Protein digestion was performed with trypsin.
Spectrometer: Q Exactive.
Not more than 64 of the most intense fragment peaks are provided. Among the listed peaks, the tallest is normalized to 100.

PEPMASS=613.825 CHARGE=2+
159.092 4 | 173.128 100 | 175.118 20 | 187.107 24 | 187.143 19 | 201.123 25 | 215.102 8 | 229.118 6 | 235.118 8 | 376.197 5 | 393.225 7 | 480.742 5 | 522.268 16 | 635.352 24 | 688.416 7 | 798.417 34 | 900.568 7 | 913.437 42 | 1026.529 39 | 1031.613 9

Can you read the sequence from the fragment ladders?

The precursor ion at m/z 613.825 carries charge 2+, so its neutral mass is 1225.635 Da.

y ions in order from the C-terminus, measured from water plus a proton (19.018):
y1 175.118: +156.100 = R
y3 393.225: +218.107 = tentatively A + F, order unknown
y4 522.268: +129.043 = E
y5 635.352: +113.084 = L/I
y6 798.417: +163.065 = Y
y7 913.437: +115.020 = D
y8 1026.529: +113.092 = L/I
The whole peptide (MH+) lies 200.11 above the last y ion, matching tentatively L/I + S, or T + V, order unknown

So far the sequence reads <200.11>LDYLE<218.107>R, with masses in place of the unread parts. Each L may be isoleucine.

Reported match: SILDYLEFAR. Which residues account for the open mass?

200.11 Da is SI, whose residues add up to 200.116.
218.107 Da is FA, whose residues add up to 218.106.
The peptide's calculated mass is 1225.634 Da.

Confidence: 99%
Matched peaks: 173.128: a2+, 913.437: y7+, 1026.529: y8+, 798.417: y6+, 201.123: b2+, 635.352: y5+, 175.118: y1+, 522.268: y4+, 393.225: y3+, 229.118: int(LD), 376.197: y3-NH3+